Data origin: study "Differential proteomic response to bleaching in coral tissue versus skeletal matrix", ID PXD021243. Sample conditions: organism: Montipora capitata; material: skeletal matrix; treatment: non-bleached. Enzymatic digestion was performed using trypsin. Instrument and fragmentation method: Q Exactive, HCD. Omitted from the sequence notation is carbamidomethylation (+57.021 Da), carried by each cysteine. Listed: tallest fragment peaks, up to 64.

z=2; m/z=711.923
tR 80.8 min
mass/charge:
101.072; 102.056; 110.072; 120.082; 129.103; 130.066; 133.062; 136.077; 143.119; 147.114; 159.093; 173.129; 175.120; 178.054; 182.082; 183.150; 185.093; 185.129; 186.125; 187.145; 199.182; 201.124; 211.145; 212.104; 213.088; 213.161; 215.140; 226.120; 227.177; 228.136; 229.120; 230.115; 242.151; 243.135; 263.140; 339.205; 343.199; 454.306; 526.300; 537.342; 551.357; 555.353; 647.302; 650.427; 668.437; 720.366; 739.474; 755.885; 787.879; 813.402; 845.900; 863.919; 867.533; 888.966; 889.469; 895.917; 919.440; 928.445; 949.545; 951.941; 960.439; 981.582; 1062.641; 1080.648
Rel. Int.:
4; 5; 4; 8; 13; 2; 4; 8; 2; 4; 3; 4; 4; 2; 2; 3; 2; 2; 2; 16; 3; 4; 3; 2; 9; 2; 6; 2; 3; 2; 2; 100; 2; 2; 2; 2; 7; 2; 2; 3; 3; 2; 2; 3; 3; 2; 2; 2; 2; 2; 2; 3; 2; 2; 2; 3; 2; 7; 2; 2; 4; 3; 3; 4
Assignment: LLGGITIAQGGVLPN, 0.99
Formula: C64H111N17O19
Bonds covered: 10 of 14
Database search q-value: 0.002
Residues whose order the peaks leave open: G3-I5
Assignments: imm(Q) = 101.072, y1 = 133.062, int LP-CO = 183.150, int IA = 185.129, int IT-CO = 187.145, a2 = 199.182, int LP = 211.145, y2-H2O = 212.104, y2-NH3 = 213.088, int VL = 213.161, int IT = 215.140, b2 = 227.177, int LGG = 228.136, y2 = 230.115, y3 = 343.199, b5 = 454.306, b6-H2O = 537.342, b6 = 555.353, b7-H2O = 650.427, b7 = 668.437, b8 = 739.474, b9 = 867.533, b11 = 981.582, b12-H2O = 1062.641, b12 = 1080.648